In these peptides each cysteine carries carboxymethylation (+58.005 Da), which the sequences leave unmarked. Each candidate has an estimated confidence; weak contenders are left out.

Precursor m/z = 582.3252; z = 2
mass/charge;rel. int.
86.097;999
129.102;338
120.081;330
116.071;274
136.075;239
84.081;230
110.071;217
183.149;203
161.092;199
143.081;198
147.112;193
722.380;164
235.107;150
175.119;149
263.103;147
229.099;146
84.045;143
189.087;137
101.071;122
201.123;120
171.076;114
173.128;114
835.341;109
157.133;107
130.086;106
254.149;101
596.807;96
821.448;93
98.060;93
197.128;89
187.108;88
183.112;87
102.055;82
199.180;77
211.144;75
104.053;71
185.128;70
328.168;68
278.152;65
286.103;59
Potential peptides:
  LSAAVTEAFVR (prob. 90%)
Molecular formula: C52H86N14O16
Calculated mass: 1162.6346 Da
Error: +1.1 ppm
Intensity explained: 37%
Bond coverage: 4 of 10
Order taken from the database: L1-S2, T6-V10
Annotation:
86.097,L/I immonium
120.081,F immonium
722.380,y6
175.119,y1
84.045,E-H2O immonium
201.123,b2
173.128,a2
254.149,b3-H2O
821.448,y7
183.112,b2-H2O
102.055,E immonium

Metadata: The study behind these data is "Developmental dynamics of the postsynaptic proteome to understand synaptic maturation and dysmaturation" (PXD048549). The study's record names Callithrix jacchus and Mus musculus. Experimental condition: health: normal; time: adult; extract: postsynaptic density fraction. The sample was digested using trypsin. Run on Q Exactive HF-X, fragmented with HCD.